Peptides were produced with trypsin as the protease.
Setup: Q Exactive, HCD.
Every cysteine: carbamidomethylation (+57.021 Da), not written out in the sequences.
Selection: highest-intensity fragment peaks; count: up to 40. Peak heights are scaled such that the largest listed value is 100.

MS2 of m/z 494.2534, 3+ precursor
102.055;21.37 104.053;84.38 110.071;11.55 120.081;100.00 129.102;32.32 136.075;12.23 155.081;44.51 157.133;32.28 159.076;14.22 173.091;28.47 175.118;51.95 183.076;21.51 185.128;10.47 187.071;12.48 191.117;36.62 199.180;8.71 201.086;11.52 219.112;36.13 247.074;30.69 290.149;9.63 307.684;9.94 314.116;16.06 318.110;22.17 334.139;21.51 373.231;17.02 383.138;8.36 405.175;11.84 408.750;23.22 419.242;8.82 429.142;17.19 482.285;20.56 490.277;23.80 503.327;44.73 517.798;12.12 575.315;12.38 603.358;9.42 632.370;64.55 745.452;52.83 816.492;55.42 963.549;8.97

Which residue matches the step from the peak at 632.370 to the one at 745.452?
Taking the difference yields 113.082, in agreement with leucine or isoleucine (L/I), residue mass 113.084.

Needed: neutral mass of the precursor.
It comes to 1479.738 Da, via (m/z − 1.00728) × 3.

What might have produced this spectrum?
EAMDAFAIESLKR
Estimated confidence: 99%

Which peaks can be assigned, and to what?
120.081 -> imm. F, 104.053 -> imm. M, 632.370 -> y5, 816.492 -> y7, 745.452 -> y6, 175.118 -> y1, 503.327 -> y4, 191.117 -> int AF-CO, 219.112 -> int AF, 157.133 -> int AI-CO, 247.074 -> int MD, 173.091 -> a2, 408.750 -> y7^2, 318.110 -> int AMD, 183.076 -> b2-H2O, 334.139 -> int DAF, 102.055 -> a1, 482.285 -> y8^2, 429.142 -> b4-H2O, 373.231 -> y6^2, 314.116 -> b3-H2O, 159.076 -> int DA-CO, 187.071 -> int DA, 575.315 -> y10^2, 517.798 -> y9^2, 405.175 -> int DAFA, 201.086 -> b2, 185.128 -> int AI, 307.684 -> y5-H2O^2, 290.149 -> int AFA, 963.549 -> y8

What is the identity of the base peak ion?
Assignment for m/z 120.081: imm. F, i.e. the immonium ion of phenylalanine.